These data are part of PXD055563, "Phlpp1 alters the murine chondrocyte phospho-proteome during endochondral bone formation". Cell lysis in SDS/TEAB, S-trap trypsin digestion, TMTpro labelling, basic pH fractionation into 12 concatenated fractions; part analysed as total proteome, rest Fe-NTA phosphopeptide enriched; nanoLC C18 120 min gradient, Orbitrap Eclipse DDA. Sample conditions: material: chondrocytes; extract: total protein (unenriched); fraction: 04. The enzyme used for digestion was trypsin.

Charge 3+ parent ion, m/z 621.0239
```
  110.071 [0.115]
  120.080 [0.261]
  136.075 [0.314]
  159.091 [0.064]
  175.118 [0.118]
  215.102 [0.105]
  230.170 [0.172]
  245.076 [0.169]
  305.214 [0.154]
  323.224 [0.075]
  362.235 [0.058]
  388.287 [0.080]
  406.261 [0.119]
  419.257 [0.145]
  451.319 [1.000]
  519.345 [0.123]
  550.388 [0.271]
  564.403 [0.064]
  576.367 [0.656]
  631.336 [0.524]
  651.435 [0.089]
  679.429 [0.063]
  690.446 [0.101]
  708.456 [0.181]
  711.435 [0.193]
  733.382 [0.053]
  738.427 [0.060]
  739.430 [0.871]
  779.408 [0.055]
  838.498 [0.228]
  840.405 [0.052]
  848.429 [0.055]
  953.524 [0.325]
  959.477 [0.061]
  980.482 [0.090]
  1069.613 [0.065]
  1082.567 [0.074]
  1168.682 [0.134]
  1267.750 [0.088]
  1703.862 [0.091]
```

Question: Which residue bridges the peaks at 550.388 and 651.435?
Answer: Difference 101.047, in line with threonine (T) (residue mass 101.048).

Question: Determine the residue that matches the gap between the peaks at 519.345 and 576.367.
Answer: Between the peaks lies a gap of 57.022, matching glycine (G), for which the residue mass is 57.021.

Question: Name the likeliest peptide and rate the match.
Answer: (+304.21)-TLGYVDEAGTVK(+304.21) (prob. 99%)

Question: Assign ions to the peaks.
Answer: 451.32 y1 | 550.39 y2 | 651.44 y3 | 708.46 y4 | 406.26 b1 | 519.35 b2 | 576.37 b3 | 739.43 b4 | 838.50 b5 | 953.52 b6 | 1082.57 b7 | 690.45 y4-H2O | 711.44 a4 | 215.10 VD internal | 245.08 DE internal | 136.08 Imm-Y | 305.21 intact tag